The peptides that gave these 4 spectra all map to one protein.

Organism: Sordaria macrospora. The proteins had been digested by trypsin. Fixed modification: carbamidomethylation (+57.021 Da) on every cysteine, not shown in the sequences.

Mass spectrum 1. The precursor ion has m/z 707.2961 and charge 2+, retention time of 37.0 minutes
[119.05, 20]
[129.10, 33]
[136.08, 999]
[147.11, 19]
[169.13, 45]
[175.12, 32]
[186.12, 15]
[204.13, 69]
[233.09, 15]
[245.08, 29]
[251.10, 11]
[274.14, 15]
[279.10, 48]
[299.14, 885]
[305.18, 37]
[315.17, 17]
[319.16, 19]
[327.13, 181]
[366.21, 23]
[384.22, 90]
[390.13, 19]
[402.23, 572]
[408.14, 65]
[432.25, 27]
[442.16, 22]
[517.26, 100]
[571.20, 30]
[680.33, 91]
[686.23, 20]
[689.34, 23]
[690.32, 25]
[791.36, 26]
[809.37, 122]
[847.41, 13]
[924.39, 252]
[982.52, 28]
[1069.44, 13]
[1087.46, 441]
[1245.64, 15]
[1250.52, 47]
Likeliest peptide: YYYDEYDPTGK (99%)
Labelled peaks: Imm-Y = 136.08 | a2+ = 299.14 | y4+ = 402.23 | y9+ = 1087.46 | y8+ = 924.39 | b2+ = 327.13 | y7+ = 809.37 | y5+ = 517.26 | y6+ = 680.33 | y4-H2O+ = 384.22 | y2+ = 204.13 | internal YDE = 408.14 | internal YD = 279.10 | y10+ = 1250.52 | y3+ = 305.18 | y1-H2O+ = 129.10 | internal YYDE = 571.20 | internal DE = 245.08 | y7-H2O+ = 791.36 | internal YYD = 442.16 | y1+ = 147.11 | internal YDE-H2O = 390.13 | y2-H2O+ = 186.12 | y9-H2O+ = 1069.44 | internal YD-CO = 251.10

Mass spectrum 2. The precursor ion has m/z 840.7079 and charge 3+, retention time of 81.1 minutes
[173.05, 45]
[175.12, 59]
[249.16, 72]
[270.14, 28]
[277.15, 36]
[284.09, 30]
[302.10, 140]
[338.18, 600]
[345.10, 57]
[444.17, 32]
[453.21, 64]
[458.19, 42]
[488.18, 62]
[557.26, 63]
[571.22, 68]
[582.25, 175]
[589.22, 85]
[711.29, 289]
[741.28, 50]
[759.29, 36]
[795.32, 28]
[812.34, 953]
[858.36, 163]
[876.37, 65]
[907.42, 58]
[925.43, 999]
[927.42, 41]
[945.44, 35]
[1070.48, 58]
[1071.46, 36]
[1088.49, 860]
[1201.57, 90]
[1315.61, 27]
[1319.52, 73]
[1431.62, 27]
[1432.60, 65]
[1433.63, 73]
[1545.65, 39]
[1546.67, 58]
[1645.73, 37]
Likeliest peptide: DGEWTSTVVDDNLYLTEEDYR (99%)
Labelled peaks: y7+ = 925.43 | y6+ = 812.34 | y8+ = 1088.49 | y2+ = 338.18 | y5+ = 711.29 | y4+ = 582.25 | b8-H2O+ = 858.36 | b3+ = 302.10 | y9+ = 1201.57 | b5+ = 589.22 | b12+ = 1319.52 | internal LY-CO = 249.16 | b5-H2O+ = 571.22 | b8+ = 876.37 | b13+ = 1432.60 | y3+ = 453.21 | b4+ = 488.18 | y1+ = 175.12 | y7-H2O+ = 907.42 | y8-H2O+ = 1070.48 | internal DDN = 345.10 | internal DDNL = 458.19 | y12+ = 1545.65 | y8-NH3+ = 1071.46 | internal LY = 277.15 | b7-H2O+ = 759.29 | internal VDDN = 444.17 | b3-H2O+ = 284.09 | y6-NH3+ = 795.32 | y10+ = 1315.61

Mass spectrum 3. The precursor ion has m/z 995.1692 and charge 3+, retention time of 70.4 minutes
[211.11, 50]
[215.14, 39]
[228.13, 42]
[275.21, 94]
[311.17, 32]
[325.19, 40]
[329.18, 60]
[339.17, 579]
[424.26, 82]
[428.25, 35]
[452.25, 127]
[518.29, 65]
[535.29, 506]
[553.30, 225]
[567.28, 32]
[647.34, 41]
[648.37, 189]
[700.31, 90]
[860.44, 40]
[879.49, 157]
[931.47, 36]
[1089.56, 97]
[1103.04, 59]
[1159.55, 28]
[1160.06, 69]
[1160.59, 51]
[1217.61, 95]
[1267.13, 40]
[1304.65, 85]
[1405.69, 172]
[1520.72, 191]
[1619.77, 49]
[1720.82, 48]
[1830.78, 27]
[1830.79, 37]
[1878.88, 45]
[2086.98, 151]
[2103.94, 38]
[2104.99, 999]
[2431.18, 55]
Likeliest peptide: (-17.03)-QVQITINVPEGTTVDTSGAGTANVEGADKK (99%)
Labelled peaks: y22+ = 2104.99 | b3+ = 339.17 | b5-H2O+ = 535.29 | b5+ = 553.30 | y16+ = 1520.72 | b6-H2O+ = 648.37 | y15+ = 1405.69 | b8+ = 879.49 | y22-H2O+ = 2086.98 | b4+ = 452.25 | y11+ = 1089.56 | y13+ = 1217.61 | y2+ = 275.21 | y14+ = 1304.65 | a4+ = 424.26 | y5+ = 518.29 | internal TIN = 329.18 | y25+ = 2431.18 | y12+ = 1160.59 | b2+ = 211.11 | y17+ = 1619.77 | y18+ = 1720.82 | y20+ = 1878.88 | internal VQ = 228.13 | y6+ = 647.34 | y8+ = 860.44 | internal IT = 215.14 | y9+ = 931.47 | internal TINV = 428.25 | a3+ = 311.17 | y24++ = 1159.55

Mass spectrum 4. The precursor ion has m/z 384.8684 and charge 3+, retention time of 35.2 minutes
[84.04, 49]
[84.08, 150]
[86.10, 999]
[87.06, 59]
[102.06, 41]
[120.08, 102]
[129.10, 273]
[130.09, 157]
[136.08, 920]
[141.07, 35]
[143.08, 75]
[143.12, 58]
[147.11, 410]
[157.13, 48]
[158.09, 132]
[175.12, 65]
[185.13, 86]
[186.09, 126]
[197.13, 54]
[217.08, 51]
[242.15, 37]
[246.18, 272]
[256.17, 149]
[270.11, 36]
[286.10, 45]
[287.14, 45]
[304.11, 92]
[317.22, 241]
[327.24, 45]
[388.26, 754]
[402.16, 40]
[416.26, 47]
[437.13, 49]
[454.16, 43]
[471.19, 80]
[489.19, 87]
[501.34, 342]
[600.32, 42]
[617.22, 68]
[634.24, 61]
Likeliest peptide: NATDSYLAAVK (99%)
Labelled peaks: Imm-L/I = 86.10 | Imm-Y = 136.08 | y4+ = 388.26 | y1+ = 147.11 | y5+ = 501.34 | y1-H2O+ = 129.10 | y2+ = 246.18 | y3+ = 317.22 | y1-NH3+ = 130.09 | Imm-K-NH3 = 84.08 | internal LAA = 256.17 | a2+ = 158.09 | b2+ = 186.09 | internal TDS = 304.11 | b5+ = 489.19 | internal LA = 185.13 | b5-H2O+ = 471.19 | internal AA = 143.08 | b6-H2O+ = 634.24 | a1+ = 87.06 | internal TD = 217.08 | internal LA-CO = 157.13 | internal TDS-H2O = 286.10 | b3+ = 287.14 | b4+ = 402.16 | internal AAV = 242.15 | b3-NH3+ = 270.11

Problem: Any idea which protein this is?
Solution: Calpain catalytic domain-containing protein (SMACR_04079, A0A8S8ZMG9).

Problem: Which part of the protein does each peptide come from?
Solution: NATDSYLAAVK (63-73), DGEWTSTVVDDNLYLTEEDYR (252-272), YYYDEYDPTGK (273-283), QVQITINVPEGTTVDTSGAGTANVEGADKK (664-693).

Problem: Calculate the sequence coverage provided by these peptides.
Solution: Coverage: 73 of 890 residues, 8%.